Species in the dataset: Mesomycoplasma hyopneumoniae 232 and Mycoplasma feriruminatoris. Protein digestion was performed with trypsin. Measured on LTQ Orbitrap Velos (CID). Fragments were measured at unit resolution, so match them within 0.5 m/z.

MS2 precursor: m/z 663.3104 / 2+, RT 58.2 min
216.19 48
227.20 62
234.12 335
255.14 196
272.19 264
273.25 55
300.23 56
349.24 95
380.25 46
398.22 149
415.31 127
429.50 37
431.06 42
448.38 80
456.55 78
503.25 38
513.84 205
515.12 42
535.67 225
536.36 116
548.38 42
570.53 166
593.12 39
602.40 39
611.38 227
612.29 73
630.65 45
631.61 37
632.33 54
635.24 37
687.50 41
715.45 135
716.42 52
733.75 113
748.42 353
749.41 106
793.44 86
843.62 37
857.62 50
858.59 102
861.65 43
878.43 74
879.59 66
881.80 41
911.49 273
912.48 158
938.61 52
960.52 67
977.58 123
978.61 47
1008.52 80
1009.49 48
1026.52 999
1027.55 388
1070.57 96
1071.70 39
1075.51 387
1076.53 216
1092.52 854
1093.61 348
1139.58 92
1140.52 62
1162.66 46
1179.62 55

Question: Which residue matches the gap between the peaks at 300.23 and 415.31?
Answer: Difference 115.08, in line with aspartate (D) (residue mass 115.03).

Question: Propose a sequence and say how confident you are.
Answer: WIDYHYVDSK
P(correct): 99%
Could also be: none found

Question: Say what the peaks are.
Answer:
- 1026.52: y8
- 1092.52: b8
- 1027.55: y8 isotope
- 748.42: y6
- 1093.61: b8 isotope
- 234.12: y2
- 911.49: y7
- 272.19: a2
- 611.38: y5
- 513.84: y8 2+
- 570.53: y9 2+
- 912.48: y7 isotope
- 398.22: b3-NH3
- 715.45: b5
- 415.31: b3
- 977.58: b7
- 749.41: y6 isotope
- 349.24: y3
- 1139.58: y9
- 1008.52: y8-H2O
- 448.38: y4
- 878.43: b6
- 612.29: y5 isotope
- 1140.52: y9 isotope
- 300.23: b2
- 1179.62: b9
- 716.42: b5 isotope
- 216.19: y2-H2O
- 978.61: b7 isotope

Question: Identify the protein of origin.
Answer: Oligopeptidase F (pepF, Q600D5, Mesomycoplasma hyopneumoniae), residues 346 to 355.

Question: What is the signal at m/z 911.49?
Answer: The annotation at m/z 911.49 is y7, which stands for the last 7 residues (YHYVDSK), charge 1+.

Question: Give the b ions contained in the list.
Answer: b2, b3, b5, b6, b7, b8 and b9.